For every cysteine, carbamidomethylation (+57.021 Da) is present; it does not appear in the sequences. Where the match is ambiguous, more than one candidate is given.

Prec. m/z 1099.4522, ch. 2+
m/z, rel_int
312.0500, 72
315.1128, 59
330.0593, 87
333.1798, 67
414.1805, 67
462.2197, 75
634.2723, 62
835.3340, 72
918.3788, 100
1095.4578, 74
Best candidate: SGTDDDPGCVVIM(ox)SNGDEGEK - fairly confident
PTMs: oxidation on M13
Formula: C85H136N24O40S2
Backbone bonds with an ion: 5 of 20
Residues whose order the peaks leave open: S1-V11, I12-M13, S14-N15, G16-D17, G19-K21
Peak assignments: 315.1128: internal PGC | 333.1798: y3 | 414.1805: internal PGCV | 462.2197: y4 | 634.2723: y6 | 835.3340: y8 | 918.3788: y9-CH4SO | 1095.4578: y10

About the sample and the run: Derived from Klebsiella pneumoniae. The sample: extract: phosphopeptide enrichment. Peptides were generated by digestion with trypsin. The mass spectrometer used for acquisition was TripleTOF 5600.